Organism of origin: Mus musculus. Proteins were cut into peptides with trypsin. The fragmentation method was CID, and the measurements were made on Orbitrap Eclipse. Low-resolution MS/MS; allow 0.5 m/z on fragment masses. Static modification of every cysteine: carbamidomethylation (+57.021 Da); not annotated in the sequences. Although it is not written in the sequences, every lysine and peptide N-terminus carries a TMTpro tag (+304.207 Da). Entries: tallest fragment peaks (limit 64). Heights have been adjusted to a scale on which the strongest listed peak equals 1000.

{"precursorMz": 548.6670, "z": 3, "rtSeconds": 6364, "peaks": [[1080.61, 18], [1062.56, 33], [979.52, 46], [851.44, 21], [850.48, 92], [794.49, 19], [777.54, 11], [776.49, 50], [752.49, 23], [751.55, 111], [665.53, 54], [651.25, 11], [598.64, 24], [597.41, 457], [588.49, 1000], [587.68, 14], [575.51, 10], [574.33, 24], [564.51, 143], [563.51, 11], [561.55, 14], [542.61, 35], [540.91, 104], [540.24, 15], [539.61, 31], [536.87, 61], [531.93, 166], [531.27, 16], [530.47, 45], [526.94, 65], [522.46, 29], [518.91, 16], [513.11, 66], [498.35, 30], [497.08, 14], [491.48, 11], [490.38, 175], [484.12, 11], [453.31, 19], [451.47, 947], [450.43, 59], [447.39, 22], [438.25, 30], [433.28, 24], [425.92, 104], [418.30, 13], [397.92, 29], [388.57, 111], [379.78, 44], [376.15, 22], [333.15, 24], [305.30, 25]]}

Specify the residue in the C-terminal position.
Residue: lysine (K).

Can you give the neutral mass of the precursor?
First m/z − 1.00728, then × 3: 1642.979 Da.

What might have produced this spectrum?
IEGFVETLK - confident, 99%

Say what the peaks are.
397.92 y4^2 | 425.92 b5^2 | 447.39 y5^2 | 451.47 y1 | 490.38 b6^2 | 531.93 b7-H2O^2 | 564.51 y2 | 588.49 b8-H2O^2 | 597.41 b8^2 | 665.53 y3 | 751.55 b4 | 752.49 b4 M+1 | 850.48 b5 | 851.44 b5 M+1 | 979.52 b6

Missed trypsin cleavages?
Count: 0.